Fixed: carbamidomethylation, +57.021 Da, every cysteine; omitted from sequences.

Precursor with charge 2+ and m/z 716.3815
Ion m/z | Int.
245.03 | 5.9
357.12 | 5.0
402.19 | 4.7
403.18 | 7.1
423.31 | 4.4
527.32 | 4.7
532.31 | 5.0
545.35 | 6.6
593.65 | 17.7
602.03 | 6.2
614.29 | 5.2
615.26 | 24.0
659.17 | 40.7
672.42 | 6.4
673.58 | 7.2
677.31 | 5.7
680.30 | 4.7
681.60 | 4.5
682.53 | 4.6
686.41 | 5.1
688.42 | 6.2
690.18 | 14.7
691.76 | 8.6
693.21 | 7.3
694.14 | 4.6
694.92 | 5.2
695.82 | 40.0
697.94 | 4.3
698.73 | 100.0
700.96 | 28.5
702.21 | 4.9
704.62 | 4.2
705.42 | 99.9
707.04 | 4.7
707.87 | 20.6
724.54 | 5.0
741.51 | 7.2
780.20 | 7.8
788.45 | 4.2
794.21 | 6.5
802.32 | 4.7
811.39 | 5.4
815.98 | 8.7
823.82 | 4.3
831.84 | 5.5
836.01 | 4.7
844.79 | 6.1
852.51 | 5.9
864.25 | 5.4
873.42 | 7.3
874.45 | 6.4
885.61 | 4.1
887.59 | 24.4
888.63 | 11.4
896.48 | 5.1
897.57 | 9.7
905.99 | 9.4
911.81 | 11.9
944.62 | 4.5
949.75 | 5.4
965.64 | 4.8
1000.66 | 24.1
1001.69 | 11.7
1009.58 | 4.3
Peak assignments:
* 423.31 = y3
* 527.32 = b5-18
* 545.35 = b5
* 593.65 = y10(2+)
* 659.17 = y11(2+)
* 724.54 = y6
* 887.59 = y7
* 888.63 = y7 M+1
* 896.48 = b8
* 1000.66 = y8
* 1001.69 = y8 M+1
* 1009.58 = b9
Likeliest peptide: DMGKLYSTILYK
Confidence: very strong, 99%
Modifications: none
Mass error: +0.4 ppm
Share of listed intensity explained: 21%
Bonds covered: 7 of 11
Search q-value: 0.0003
Protein's organism: Mus musculus
Measured neutral mass: 1430.748 Da
Stretches of unproven order: G3-K4, S7-T8, L10-K12

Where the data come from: This sample is of Mus musculus origin. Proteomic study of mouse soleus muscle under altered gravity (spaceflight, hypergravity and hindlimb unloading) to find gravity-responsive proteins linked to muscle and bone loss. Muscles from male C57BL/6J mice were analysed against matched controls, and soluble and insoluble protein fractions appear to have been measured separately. Conditions of this sample: strain: C57BL/6J; material: soleus muscle; treatment: hindlimb unloading. The peptides come from proteins digested with trypsin. Data acquired on LTQ Orbitrap Elite. MS2 resolution: low (0.5 m/z tolerance).